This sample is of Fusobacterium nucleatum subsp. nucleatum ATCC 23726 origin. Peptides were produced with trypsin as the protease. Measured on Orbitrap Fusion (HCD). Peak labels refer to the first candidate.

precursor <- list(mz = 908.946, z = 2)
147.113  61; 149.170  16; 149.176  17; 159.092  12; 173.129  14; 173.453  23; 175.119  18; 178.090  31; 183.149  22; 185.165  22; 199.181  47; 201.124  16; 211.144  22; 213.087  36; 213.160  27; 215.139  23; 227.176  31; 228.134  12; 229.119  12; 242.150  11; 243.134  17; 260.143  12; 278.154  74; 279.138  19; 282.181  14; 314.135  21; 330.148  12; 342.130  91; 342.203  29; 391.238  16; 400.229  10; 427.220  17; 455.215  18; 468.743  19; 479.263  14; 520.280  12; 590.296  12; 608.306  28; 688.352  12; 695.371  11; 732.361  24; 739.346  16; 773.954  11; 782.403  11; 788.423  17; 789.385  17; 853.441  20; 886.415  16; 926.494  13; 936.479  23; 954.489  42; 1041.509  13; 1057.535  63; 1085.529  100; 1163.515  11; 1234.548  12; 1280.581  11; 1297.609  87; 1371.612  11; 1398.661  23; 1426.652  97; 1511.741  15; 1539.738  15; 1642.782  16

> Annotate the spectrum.
m/z 147.113: y1
m/z 278.154: y2
m/z 391.238: y3
m/z 520.280: y4
m/z 732.361: y6
m/z 695.371: b5
m/z 782.403: b6
m/z 853.441: b7
m/z 427.220: b7++
m/z 954.489: b8
m/z 1085.529: b9
m/z 1297.609: b11
m/z 1426.652: b12
m/z 1539.738: b13
m/z 260.143: y2-H2O
m/z 1511.741: y13-H2O
m/z 1642.782: y14-H2O
m/z 936.479: b8-H2O
m/z 468.743: b8-H2O++
m/z 1280.581: b11-NH3
m/z 926.494: a8
m/z 1057.535: a9
m/z 1398.661: a12
m/z 213.087: int PD
m/z 215.139: int EI-CO
m/z 243.134: int EI
m/z 330.148: int TMP
m/z 342.130: int PDE
m/z 455.215: int PDEI

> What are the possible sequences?
RMLFFSATMPDEIMK, confident

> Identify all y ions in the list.
y1, y2, y3, y4 and y6.

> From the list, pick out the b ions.
b5, b6, b7, b8, b9, b11, b12 and b13.

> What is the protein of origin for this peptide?
RNA helicase (HMPREF0397_1226, D5RDE1), residues 183 to 197.

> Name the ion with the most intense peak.
m/z 1085.529 is assigned as b9, that is, the first 9 residues (RMLFFSATM), charge 1+.